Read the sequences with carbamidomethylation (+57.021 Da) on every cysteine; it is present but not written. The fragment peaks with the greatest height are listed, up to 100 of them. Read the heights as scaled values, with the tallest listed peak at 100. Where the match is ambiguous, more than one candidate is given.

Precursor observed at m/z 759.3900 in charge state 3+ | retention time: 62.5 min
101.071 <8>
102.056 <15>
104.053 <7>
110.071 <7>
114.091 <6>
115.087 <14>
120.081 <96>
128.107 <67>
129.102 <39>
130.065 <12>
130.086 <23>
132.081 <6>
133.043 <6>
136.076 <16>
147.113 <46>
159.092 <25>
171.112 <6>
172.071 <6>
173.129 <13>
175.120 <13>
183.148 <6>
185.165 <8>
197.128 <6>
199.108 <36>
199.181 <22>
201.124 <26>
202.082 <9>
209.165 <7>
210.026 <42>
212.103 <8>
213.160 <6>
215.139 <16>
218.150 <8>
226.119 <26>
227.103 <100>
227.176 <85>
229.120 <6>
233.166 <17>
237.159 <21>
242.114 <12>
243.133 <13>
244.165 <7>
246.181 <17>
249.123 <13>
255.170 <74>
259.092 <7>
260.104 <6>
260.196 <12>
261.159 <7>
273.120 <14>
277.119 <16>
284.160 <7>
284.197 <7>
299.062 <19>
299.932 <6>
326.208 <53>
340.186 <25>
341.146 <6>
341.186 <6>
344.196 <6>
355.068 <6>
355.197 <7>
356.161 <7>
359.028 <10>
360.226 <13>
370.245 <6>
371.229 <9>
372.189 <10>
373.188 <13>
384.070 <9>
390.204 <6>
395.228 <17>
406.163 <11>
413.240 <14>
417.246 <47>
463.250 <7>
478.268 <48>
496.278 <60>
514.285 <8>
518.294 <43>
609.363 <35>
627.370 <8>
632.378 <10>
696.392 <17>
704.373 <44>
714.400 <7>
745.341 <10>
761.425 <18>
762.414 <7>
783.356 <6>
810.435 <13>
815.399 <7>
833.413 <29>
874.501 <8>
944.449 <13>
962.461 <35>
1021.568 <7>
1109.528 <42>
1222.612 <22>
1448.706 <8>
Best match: [+42.0106]-IVASTLSNPELFEEWTGNVK 0.99
Calculated mass: 2275.1372 Da; Mass error: +4.8 ppm; Share of listed intensity explained: 74%; Bond coverage: 17 of 19; Source protein: Aspartate aminotransferase, cytoplasmic (GOT1, P17174); Location: 306-325; Species: Homo sapiens; Neutral mass: 2275.148 Da; Residues the ladder does not order: I1-V2, P9-E10
Fragment assignments: 102.056 imm(E), 120.081 imm(F), 128.107 a1, 129.102 y1-H2O, 130.086 y1-NH3, 147.113 y1, 159.092 imm(W), 171.112 internal-VA, 172.071 internal-GN, 173.129 internal-LS-CO, 197.128 internal-TL-H2O, 199.108 internal-PE-CO, 201.124 internal-LS, 202.082 internal-SN, 212.103 internal-NP, 215.139 internal-TL, 227.103 internal-PE, 227.176 a2, 233.166 internal-LF-CO, 237.159 b2-H2O, 243.133 internal-EL, 246.181 y2, 249.123 internal-FE-CO, 255.170 b2, 259.092 internal-EE, 261.159 internal-LF, 273.120 internal-TGN, 277.119 internal-FE, 326.208 b3, 340.186 internal-PEL, 341.146 internal-NPE, 360.226 y3, 372.189 internal-TGNV, 390.204 internal-ELF, 395.228 b4-H2O, 406.163 internal-FEE, 413.240 b4, 417.246 y4, 496.278 b5-H2O, 514.285 b5, 518.294 y5, 609.363 b6-H2O, 627.370 b6, 696.392 b7-H2O, 704.373 y6, 714.400 b7, 745.341 internal-PELFEE, 810.435 b8-H2O, 815.399 y7-H2O, 833.413 y7, 944.449 y8-H2O, 962.461 y8, 1109.528 y9, 1222.612 y10, 1448.706 y12

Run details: Taxonomy: Homo sapiens. The sample: material: ejaculated spermatozoa. Proteins were subjected to digestion with trypsin. Peptide fragmentation: HCD.